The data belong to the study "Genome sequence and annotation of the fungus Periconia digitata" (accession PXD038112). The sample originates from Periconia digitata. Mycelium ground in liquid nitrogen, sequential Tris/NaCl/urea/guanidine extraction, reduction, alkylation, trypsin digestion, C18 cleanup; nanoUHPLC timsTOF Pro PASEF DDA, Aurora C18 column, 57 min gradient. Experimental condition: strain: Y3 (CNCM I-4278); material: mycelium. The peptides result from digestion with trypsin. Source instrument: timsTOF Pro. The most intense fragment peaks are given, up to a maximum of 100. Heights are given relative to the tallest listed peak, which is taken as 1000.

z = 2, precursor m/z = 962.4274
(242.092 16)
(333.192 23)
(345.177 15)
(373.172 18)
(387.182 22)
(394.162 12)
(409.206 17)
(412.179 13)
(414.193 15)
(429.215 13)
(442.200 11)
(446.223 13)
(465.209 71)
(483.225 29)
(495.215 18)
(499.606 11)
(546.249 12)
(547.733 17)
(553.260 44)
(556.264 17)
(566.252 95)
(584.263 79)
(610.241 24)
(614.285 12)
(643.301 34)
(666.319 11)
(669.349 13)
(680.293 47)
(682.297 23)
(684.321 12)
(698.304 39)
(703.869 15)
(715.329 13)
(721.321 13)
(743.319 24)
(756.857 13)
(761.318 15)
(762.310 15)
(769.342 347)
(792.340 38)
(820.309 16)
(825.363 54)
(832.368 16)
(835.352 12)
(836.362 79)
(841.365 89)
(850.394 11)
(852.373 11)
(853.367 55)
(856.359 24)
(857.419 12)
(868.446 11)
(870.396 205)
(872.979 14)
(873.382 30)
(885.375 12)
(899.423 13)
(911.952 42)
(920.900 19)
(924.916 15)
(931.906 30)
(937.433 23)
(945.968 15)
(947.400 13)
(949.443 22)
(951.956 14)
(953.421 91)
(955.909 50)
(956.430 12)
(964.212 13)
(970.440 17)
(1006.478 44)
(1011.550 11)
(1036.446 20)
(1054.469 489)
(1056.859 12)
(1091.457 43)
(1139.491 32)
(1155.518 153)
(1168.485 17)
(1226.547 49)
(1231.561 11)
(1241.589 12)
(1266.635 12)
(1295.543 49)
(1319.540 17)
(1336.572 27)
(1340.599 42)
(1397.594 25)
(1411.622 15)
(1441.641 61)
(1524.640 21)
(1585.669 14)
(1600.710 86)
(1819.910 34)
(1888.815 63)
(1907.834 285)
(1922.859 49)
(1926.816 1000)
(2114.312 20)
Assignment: (pyro)-QNVSATNATPTSSEGSFDK
Certainty: near certain
Theoretical neutral mass: 1922.8494 Da
Precursor mass error: -4.7 ppm
Cleavages seen: 11 of 18
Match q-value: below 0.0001
Taxon: Periconia digitata
Measured neutral mass: 1922.840 Da
Residues the ladder does not order: Q1-S4, P10-T11, G15-S16, F17-K19
Identified fragments: 373.172 int(PTSS); 409.206 y3; 412.179 b4; 465.209 b5-H2O; 483.225 b5; 553.260 y5; 566.252 b6-H2O; 584.263 b6; 680.293 b7-H2O; 682.297 y6; 698.304 b7; 721.321 y14^2; 756.857 y15^2; 769.342 b8; 841.365 y17-NH3^2; 852.373 b9-H2O; 853.367 b9-NH3; 856.359 y8; 870.396 b9; 949.443 b10-H2O; 953.421 prec-H2O^2; 1036.446 y10-H2O; 1054.469 y10; 1155.518 b12; 1226.547 y12; 1340.599 y13; 1441.641 y14